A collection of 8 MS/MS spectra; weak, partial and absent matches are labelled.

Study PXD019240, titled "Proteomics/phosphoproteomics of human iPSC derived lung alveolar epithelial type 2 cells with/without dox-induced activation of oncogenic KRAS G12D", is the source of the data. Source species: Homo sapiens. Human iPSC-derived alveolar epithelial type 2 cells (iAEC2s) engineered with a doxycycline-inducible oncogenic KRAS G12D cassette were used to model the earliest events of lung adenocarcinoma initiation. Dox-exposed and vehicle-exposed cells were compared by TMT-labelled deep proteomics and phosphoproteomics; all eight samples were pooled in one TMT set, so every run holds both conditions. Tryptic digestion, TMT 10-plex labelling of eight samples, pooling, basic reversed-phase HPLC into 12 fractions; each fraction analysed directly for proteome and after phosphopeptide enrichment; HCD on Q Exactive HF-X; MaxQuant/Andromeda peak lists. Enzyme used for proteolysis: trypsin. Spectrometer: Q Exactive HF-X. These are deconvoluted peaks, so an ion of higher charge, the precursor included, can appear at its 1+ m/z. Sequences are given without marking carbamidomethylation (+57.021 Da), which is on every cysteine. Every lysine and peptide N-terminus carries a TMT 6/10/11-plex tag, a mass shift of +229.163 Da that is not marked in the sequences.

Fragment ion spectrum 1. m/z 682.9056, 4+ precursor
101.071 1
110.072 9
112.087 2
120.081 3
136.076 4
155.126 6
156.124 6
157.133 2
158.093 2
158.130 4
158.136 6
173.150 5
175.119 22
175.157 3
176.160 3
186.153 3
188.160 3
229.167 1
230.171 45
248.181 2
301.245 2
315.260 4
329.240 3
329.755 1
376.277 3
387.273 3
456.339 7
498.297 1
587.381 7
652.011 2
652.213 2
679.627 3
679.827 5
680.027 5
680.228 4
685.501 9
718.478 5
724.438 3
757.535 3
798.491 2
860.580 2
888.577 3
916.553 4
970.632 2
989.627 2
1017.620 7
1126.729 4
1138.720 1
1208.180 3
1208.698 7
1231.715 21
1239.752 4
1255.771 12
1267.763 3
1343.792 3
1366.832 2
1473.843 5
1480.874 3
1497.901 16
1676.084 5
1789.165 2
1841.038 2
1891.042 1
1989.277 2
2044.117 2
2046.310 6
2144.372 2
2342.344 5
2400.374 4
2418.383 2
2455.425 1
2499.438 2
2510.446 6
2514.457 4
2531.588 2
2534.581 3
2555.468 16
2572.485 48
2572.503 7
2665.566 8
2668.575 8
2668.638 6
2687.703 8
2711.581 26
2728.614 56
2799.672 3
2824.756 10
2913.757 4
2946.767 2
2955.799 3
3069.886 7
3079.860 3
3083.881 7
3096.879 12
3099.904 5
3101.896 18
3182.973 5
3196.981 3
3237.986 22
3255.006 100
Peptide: VKAMEVDIEERPKELVR
How sure: 0.99
PTMs: only the fixed ones
Intensity explained: 30%
Protein's organism: Homo sapiens
Residues the ladder does not order: K2-A3, V6-D7, I8-E9, P12-E14
Peak identities:
175.119	y1 +R
387.273	y3 +LV
970.632	y6 +PKE
1126.729	y7 +R
1255.771	y8 +E
1497.901	y10 +IE
1841.038	y13 +EVD
2400.374	y16 +KAM
329.240	b1 +V
757.535	b3 +KA
888.577	b4 +M
1017.620	b5 +E
1231.715	b7 +VD
1473.843	b9 +IE
2342.344	b14
2455.425	b15 +L
158.093	y1-NH3
1480.874	y10-NH3
301.245	a1
860.580	a4
989.627	a5
2728.614	p
112.087	imm. R-NH3
230.171	cleaved tag

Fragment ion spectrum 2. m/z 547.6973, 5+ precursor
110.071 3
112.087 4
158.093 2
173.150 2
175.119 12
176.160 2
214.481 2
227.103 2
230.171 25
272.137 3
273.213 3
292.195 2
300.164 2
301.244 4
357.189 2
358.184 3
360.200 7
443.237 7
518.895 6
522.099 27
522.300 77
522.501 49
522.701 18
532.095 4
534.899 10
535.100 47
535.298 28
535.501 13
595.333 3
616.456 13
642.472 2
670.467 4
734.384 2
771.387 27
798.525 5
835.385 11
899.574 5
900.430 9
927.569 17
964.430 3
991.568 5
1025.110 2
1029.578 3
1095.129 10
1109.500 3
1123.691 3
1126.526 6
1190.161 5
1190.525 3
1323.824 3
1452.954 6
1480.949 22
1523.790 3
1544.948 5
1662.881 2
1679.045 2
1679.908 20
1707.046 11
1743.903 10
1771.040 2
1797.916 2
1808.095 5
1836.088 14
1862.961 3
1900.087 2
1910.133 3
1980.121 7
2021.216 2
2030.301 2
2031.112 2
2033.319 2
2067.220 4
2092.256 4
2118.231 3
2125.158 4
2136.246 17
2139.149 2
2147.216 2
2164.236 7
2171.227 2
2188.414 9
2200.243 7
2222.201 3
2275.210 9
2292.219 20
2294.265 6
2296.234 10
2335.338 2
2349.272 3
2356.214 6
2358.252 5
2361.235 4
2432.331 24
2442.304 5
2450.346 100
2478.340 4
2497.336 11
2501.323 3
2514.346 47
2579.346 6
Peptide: M[Oxidation]KQEPVKPEEGRDM[Oxidation]ANR
How sure: 0.90
PTMs: oxidation on M1 and oxidation on M14
Intensity explained: 28%
Protein's organism: Homo sapiens
Residues the ladder does not order: K2-E4, P5-K7, P8-E9, G11-M14, A15-N16
Peak identities:
175.119	y1 +R
360.200	y3 +AN
835.385	y7
964.430	y8 +E
1190.525	y10 +PE
1743.903	y13 +PVK
2358.252	y16 +KQE
991.568	b4
1544.948	b7 +PVK
1771.040	b9 +PE
1900.087	b10 +E
158.093	y1-NH3
272.137	y2-NH3
443.237	y4-CH4SO
771.387	y7-CH4SO
900.430	y8-CH4SO
1126.526	y10-CH4SO
1679.908	y13-CH4SO
2294.265	y16-CH4SO
670.467	b2-CH4SO
798.525	b3-CH4SO
927.569	b4-CH4SO
1123.691	b6-CH4SO
1480.949	b7-CH4SO
1707.046	b9-CH4SO
1836.088	b10-CH4SO
2164.236	b13-CH4SO
534.899	p-CH4SO^5
112.087	imm. R-NH3
230.171	cleaved tag

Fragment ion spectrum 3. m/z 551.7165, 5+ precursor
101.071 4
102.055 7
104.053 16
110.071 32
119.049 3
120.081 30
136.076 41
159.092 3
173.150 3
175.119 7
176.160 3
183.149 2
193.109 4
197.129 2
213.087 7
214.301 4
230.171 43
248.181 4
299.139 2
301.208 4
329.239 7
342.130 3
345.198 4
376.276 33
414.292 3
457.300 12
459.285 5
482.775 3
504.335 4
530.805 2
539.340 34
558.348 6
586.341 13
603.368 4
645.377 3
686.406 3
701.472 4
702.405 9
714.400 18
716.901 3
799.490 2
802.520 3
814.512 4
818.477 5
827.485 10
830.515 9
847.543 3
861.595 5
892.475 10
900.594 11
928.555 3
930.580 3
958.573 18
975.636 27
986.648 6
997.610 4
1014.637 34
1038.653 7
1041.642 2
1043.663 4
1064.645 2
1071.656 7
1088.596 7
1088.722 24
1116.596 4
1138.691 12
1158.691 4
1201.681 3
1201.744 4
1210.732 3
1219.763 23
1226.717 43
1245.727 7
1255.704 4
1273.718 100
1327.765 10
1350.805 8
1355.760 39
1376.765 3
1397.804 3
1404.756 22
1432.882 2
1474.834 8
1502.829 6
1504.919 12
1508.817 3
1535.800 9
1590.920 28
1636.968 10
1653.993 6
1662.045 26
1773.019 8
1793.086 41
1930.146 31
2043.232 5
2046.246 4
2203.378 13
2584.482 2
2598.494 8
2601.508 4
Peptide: NKEQLSDMMMINKQK
How sure: 0.99
PTMs: only the fixed ones
Intensity explained: 35%
Protein's organism: Homo sapiens
Residues the ladder does not order: N1-K2
Peak identities:
376.276	y1 +K
504.335	y2 +Q
861.595	y3 +K
975.636	y4 +N
1088.722	y5 +I
1219.763	y6 +M
1350.805	y7 +M
701.472	b2 +NK
830.515	b3 +E
958.573	b4 +Q
1071.656	b5 +L
1158.691	b6 +S
1273.718	b7 +D
1404.756	b8 +M
1535.800	b9 +M
1255.704	b7-H2O
802.520	a3
930.580	a4
1043.663	a5
1245.727	a7
1376.765	a8
101.071	imm. Q
102.055	imm. E
104.053	imm. M
230.171	cleaved tag

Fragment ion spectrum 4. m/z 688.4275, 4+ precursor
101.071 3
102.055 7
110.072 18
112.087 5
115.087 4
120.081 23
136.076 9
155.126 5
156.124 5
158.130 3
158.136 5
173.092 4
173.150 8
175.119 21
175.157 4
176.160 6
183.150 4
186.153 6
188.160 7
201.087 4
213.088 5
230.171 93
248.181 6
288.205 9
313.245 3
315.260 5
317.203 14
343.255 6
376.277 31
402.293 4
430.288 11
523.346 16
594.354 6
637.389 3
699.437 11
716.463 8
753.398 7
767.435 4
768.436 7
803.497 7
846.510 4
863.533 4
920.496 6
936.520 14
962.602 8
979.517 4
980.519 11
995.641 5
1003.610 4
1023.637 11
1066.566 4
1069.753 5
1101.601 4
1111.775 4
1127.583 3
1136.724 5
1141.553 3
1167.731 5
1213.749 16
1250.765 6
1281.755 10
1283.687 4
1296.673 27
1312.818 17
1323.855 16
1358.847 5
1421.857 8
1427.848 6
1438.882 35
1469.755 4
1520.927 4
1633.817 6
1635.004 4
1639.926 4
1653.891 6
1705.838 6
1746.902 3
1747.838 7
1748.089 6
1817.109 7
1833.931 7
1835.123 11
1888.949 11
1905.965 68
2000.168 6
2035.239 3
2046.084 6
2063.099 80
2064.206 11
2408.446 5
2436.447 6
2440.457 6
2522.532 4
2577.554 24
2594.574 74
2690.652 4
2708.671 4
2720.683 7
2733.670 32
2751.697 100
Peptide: LAALKRPDDVPLSLSPSKR
How sure: 0.99
PTMs: only the fixed ones
Intensity explained: 26%
Protein's organism: Homo sapiens
Residues the ladder does not order: A2-R6, P7-D8, P16-K18
Peak identities:
175.119	y1 +R
716.463	y4 +PSK
803.497	y5 +S
1003.610	y7 +SL
1213.749	y9 +PL
1312.818	y10 +V
1427.848	y11 +D
1639.926	y13 +PD
2408.446	y18
343.255	b1 +L
1111.775	b6
1323.855	b8 +PD
1438.882	b9 +D
1635.004	b11 +VP
1748.089	b12 +L
1835.123	b13 +S
2035.239	b15 +LS
699.437	y4-NH3
1421.857	b9-NH3
1520.927	b10-NH3
1817.109	b13-H2O
315.260	a1
112.087	imm. R-NH3
230.171	cleaved tag

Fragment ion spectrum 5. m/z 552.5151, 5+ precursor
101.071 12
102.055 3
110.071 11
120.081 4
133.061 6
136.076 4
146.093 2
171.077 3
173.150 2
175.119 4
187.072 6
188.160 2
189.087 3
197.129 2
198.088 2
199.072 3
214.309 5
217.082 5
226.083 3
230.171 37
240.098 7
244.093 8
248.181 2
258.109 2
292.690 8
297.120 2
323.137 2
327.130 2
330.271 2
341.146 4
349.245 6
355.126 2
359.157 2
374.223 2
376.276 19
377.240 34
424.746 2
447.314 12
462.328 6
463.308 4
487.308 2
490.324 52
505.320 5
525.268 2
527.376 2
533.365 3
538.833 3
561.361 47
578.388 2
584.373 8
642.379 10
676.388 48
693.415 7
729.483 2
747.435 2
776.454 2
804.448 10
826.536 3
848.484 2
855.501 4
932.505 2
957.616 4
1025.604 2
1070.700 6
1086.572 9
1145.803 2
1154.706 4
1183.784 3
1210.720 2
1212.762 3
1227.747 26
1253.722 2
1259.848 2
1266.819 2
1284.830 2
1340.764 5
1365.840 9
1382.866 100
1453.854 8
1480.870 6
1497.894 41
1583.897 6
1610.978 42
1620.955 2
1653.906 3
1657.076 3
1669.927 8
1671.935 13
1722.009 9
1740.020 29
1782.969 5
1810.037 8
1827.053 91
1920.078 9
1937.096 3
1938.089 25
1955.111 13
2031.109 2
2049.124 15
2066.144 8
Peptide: FLADQQSEIDGLKGRHEK
How sure: 0.99
PTMs: only the fixed ones
Intensity explained: 74%
Protein's organism: Homo sapiens
Residues the ladder does not order: G11-L12, G14-R15
Peak identities:
376.276	y1 +K
505.320	y2 +E
642.379	y3 +H
855.501	y5 +GR
1212.762	y6 +K
1382.866	y8 +GL
1497.894	y9 +D
1610.978	y10 +I
1740.020	y11 +E
1827.053	y12 +S
1955.111	y13 +Q
377.240	b1 +F
490.324	b2 +L
561.361	b3 +A
676.388	b4 +D
804.448	b5 +Q
932.505	b6 +Q
487.308	y2-H2O
1365.840	y8-NH3
1480.870	y9-NH3
1722.009	y11-H2O
1810.037	y12-NH3
1937.096	y13-H2O
1938.089	y13-NH3
2066.144	y14-NH3
349.245	a1
462.328	a2
533.365	a3
776.454	a5
187.072	internal AD
189.087	internal SE-CO
199.072	internal SE-H2O
217.082	internal SE
244.093	internal DQ
101.071	imm. Q
102.055	imm. E
110.071	imm. H
120.081	imm. F
230.171	cleaved tag

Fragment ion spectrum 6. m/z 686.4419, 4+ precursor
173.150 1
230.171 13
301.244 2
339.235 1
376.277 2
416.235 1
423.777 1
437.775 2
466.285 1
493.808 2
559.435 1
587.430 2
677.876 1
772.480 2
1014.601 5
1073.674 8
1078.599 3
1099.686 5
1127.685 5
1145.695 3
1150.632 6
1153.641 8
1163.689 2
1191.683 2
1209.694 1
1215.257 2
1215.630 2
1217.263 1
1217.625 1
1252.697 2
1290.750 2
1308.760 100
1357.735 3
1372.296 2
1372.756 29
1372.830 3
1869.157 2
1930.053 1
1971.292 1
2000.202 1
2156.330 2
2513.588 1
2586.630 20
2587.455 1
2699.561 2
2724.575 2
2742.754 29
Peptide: KPTAIKTEGKPAEVK
How sure: 0.60
Peak identities:
376.277	y1 +K
772.480	y5
2156.330	y14
587.430	b1 +K
1971.292	b10
559.435	a1
2742.754	p
230.171	cleaved tag

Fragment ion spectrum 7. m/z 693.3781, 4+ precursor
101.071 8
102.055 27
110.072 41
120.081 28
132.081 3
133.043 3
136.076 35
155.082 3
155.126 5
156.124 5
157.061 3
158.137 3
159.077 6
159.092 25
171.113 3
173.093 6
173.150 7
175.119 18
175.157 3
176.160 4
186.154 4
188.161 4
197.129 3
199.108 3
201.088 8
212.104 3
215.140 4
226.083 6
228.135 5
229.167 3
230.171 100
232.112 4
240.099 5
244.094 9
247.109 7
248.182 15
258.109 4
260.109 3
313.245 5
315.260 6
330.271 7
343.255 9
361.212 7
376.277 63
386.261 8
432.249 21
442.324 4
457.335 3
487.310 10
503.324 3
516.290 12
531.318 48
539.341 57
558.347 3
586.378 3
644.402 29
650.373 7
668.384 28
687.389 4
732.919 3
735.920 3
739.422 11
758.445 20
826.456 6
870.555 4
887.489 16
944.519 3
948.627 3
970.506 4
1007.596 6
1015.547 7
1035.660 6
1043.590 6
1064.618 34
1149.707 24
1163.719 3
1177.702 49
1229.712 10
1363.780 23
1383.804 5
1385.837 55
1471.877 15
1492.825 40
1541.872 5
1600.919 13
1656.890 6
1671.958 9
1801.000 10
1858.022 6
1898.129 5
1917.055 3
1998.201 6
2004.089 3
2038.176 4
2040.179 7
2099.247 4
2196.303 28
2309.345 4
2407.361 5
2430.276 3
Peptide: MAVLNEQVKEAEGSSAEYK
How sure: 0.99
PTMs: only the fixed ones
Intensity explained: 46%
Protein's organism: Homo sapiens
Residues the ladder does not order: none
Peak identities:
376.277	y1 +K
539.341	y2 +Y
668.384	y3 +E
739.422	y4 +A
826.456	y5 +S
970.506	y7 +GS
1656.890	y11
361.212	b1 +M
432.249	b2 +A
531.318	b3 +V
644.402	b4 +L
758.445	b5 +N
887.489	b6 +E
1015.547	b7 +Q
1471.877	b9 +VK
1600.919	b10 +E
1671.958	b11 +A
1801.000	b12 +E
1858.022	b13 +G
650.373	y3-H2O
503.324	a3
240.099	internal AEG-H2O
258.109	internal AEG
558.347	internal KEA
586.378	internal VKE
687.389	internal KEAE
101.071	imm. Q
102.055	imm. E
136.076	imm. Y
230.171	cleaved tag

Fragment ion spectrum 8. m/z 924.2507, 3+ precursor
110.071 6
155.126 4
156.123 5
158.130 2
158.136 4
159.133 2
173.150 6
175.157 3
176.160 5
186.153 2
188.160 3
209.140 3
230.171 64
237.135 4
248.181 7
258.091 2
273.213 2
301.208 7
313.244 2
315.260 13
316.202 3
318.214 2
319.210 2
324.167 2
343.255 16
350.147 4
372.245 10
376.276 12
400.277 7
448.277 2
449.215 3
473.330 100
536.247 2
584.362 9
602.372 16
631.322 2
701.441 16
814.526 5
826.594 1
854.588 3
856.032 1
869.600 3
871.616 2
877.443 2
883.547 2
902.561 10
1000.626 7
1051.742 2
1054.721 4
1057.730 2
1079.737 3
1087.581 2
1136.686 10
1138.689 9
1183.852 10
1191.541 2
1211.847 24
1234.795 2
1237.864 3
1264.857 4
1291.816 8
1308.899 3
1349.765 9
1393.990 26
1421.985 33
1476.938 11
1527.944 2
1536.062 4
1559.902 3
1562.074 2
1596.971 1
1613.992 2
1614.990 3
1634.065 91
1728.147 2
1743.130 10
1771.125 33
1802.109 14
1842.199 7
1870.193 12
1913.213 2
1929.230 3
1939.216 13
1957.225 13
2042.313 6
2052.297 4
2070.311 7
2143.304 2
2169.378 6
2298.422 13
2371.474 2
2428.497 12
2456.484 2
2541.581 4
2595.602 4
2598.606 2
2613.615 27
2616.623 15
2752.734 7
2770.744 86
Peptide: IGPKKPLPDHVSIVEPK
How sure: 0.99
PTMs: only the fixed ones
Intensity explained: 75%
Protein's organism: Homo sapiens
Residues the ladder does not order: P3-K4, P8-D9
Peak identities:
376.276	y1 +K
473.330	y2 +P
602.372	y3 +E
701.441	y4 +V
814.526	y5 +I
1000.626	y7 +VS
1349.765	y10 +PDH
1559.902	y12 +PL
2371.474	y15 +PKK
2428.497	y16 +G
343.255	b1 +I
400.277	b2 +G
854.588	b4 +PK
1211.847	b5 +K
1308.899	b6 +P
1421.985	b7 +L
1634.065	b9 +PD
1771.125	b10 +H
1870.193	b11 +V
1957.225	b12 +S
2070.311	b13 +I
2169.378	b14 +V
2298.422	b15 +E
584.362	y3-H2O
883.547	y6-H2O
1939.216	b12-H2O
2052.297	b13-H2O
315.260	a1
826.594	a4
1183.852	a5
1393.990	a7
1743.130	a10
1842.199	a11
1929.230	a12
2042.313	a13
2770.744	p
209.140	internal HV-CO
237.135	internal HV
324.167	internal HVS
350.147	internal PDH
449.215	internal PDHV
536.247	internal PDHVS
869.600	internal GPKK
110.071	imm. H
230.171	cleaved tag